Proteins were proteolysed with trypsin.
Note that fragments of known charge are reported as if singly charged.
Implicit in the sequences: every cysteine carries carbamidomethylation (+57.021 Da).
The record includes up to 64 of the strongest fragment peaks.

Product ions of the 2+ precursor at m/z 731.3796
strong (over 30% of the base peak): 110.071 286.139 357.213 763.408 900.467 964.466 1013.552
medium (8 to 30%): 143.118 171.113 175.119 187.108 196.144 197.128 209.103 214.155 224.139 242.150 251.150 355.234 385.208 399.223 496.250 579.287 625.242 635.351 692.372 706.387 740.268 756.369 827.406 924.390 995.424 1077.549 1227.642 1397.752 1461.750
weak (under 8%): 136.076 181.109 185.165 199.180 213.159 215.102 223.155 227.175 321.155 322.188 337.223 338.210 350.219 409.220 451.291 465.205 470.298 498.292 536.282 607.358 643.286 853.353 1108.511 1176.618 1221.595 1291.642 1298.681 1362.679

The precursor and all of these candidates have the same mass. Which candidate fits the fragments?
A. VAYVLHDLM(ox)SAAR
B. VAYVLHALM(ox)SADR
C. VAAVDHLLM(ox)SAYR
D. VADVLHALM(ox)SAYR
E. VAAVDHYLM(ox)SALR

Answer: D
Match counts for b and y ions: 4 for A, 4 for B, 10 for C, 17 for D and 7 for E.

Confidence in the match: near certain
Peaks accounted for:
- y8-CH4SO, 900.47
- b3, 286.14
- y8, 964.47
- y7-CH4SO, 763.41
- y9-CH4SO, 1013.55
- imm. H, 110.07
- a4, 357.21
- y7, 827.41
- y6-CH4SO, 692.37
- b4, 385.21
- y9, 1077.55
- y1, 175.12
- y6, 756.37
- b2, 171.11
- y5-CH4SO, 579.29
- internal ADVL, 399.22
- y11-CH4SO, 1227.64
- a2, 143.12
- b6, 635.35
- precursor, 1461.75
- y4, 496.25
- b7, 706.39
- internal LHA, 322.19
- y12-CH4SO, 1298.68
- y5, 643.29
- a6, 607.36
- b5, 498.29
- y10, 1176.62
- imm. Y, 136.08
- y11, 1291.64
- y3, 409.22
- y12, 1362.68
- y2-NH3, 321.16
- a5, 470.30
- internal VLH, 350.22